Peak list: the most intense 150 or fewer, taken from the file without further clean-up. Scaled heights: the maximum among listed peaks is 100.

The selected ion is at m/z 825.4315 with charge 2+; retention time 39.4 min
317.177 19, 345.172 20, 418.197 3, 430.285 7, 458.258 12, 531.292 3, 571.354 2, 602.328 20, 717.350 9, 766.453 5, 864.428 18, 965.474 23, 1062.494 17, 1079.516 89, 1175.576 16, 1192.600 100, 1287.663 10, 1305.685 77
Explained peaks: 418.197 -> y3 +ENR | 531.292 -> y4 +L | 602.328 -> y5 +A | 717.350 -> y6 +D | 864.428 -> y7 +F | 965.474 -> y8 +T | 1079.516 -> y9 +N | 1192.600 -> y10 +I | 1305.685 -> y11 +I | 345.172 -> b4 | 458.258 -> b5 +I | 571.354 -> b6 +I | 1062.494 -> y9-NH3 | 1175.576 -> y10-NH3 | 1287.663 -> y11-H2O
Sequence: SSGIIINTFDALENR
Confidence in the match: 99%
Elemental formula: C71H116N20O25
Precursor mass error: +3.9 ppm
Share of listed intensity explained: 93%

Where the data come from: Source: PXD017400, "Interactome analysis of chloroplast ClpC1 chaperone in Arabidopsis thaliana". Biological source: Arabidopsis thaliana. Sample details: material: rosette leaf, StrepTactin affinity eluate. Proteins were subjected to digestion with trypsin. The experiment used Q Exactive as its mass spectrometer.